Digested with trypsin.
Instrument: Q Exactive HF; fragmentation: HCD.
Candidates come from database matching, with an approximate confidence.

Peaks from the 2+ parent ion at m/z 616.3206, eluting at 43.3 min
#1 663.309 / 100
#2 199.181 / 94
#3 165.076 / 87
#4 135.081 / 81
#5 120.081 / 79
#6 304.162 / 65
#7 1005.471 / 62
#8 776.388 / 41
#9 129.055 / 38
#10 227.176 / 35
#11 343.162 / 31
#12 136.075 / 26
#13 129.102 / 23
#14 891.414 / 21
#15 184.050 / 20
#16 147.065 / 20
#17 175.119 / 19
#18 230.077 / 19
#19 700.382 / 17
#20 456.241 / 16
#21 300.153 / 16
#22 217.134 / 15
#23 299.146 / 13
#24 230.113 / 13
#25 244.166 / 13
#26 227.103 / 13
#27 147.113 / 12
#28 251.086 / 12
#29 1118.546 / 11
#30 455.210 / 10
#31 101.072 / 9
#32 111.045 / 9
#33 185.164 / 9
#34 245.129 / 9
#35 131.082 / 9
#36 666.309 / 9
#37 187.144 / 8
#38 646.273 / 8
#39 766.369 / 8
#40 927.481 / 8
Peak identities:
- 663.31: y5
- 199.18: a2
- 120.08: imm F
- 304.16: y2
- 1005.47: y8
- 776.39: y6
- 227.18: b2
- 343.16: int(LND)
- 891.41: y7
- 175.12: y1
- 230.08: int(ND)
- 456.24: b4
- 217.13: int(PF-CO)
- 1118.55: y9
- 245.13: int(PF)
- 646.27: y5-NH3
Putative IDs:
1. LLNDLPFDER, 0.99
Error: +1.8 ppm
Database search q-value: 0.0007
Residues the ladder does not order: P6-D8